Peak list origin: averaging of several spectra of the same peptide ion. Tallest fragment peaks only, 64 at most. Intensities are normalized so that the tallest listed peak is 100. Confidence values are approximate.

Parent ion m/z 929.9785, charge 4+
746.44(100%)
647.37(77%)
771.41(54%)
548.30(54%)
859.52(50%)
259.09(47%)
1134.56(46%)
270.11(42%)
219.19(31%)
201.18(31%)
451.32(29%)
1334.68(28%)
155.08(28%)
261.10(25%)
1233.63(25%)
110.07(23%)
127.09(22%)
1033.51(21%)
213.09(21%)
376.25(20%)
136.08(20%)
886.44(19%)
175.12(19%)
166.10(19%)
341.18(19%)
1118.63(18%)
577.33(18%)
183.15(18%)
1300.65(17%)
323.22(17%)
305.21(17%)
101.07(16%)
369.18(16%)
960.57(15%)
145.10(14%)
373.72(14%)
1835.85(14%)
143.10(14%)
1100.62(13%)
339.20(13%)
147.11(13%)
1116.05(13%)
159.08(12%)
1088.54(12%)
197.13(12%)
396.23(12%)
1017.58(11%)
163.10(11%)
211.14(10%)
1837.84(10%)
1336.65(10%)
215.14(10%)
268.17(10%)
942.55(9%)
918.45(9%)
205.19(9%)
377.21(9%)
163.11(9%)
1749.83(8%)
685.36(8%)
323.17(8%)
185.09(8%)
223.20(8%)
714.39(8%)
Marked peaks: 175.12: y1 | 377.21: y3 | 577.33: y5 | 714.39: y6 | 771.41: y7 | 886.44: y8 | 1033.51: y9 | 1134.56: y10 | 1233.63: y11 | 1334.68: y12 | 918.45: y17++ | 1116.05: y21++ | 376.25: b1 | 548.30: b3 | 647.37: b4 | 746.44: b5 | 859.52: b6 | 960.57: b7 | 1017.58: b8 | 1118.63: b9 | 942.55: b7-H2O | 1100.62: b9-H2O | 127.09: internal GP-CO | 155.08: internal GP | 159.08: internal TG | 183.15: internal PL-CO | 185.09: internal PD-CO | 197.13: internal LT-H2O | 211.14: internal PL | 213.09: internal PD | 215.14: internal LT | 268.17: internal GPL | 270.11: internal PDG | 339.20: internal PLQ | 369.18: internal PDGV | 396.23: internal GPLQ | 101.07: immonium Q | 110.07: immonium H | 305.21: whole tag
Sequence: (itraq8)-AGDVVLTGTPDGVGPLQSGDELTVTFDGHSLTTR
Assignment confidence: very high, 99%
Modified residues: an iTRAQ 8-plex tag on the N-terminus; Intensity explained: 69%; Backbone bonds with an ion: 20 of 33; Protein: Oxaloacetate tautomerase YcgM (ycgM, P76004); Protein positions: 184-217; Taxon: Escherichia coli

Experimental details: Taxonomy: Escherichia coli. Acquired with HCD fragmentation.